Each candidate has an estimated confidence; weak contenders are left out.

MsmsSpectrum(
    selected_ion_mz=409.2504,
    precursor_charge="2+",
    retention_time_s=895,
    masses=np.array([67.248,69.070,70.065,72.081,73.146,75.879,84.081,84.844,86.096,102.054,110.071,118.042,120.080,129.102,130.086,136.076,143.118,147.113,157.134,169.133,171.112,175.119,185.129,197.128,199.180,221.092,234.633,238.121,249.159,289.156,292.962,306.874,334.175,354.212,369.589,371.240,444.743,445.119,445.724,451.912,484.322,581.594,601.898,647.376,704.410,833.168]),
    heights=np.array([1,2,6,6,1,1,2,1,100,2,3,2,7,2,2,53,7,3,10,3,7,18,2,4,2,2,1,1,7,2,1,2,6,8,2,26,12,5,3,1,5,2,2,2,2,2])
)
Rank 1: LGYIPVR (98%)
Elemental formula: C39H64N10O9
Calculated monoisotopic mass: 816.4858 Da
Intensity explained: 74%
Backbone bonds with an ion: 5 of 6
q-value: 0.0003
Order not shown by the fragments: P5-V6
Labelled peaks:
mz,ion
175.119,y1
371.240,y3
484.322,y4
704.410,y6
171.112,b2
334.175,b3
354.212,y3-17
143.118,a2
169.133,int PV-28
197.128,int PV
221.092,int GY
70.065,Imm-P
72.081,Imm-V
86.096,Imm-L/I
136.076,Imm-Y

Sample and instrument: The peptides come from proteins digested with trypsin. Instrument and fragmentation method: Q Exactive, HCD.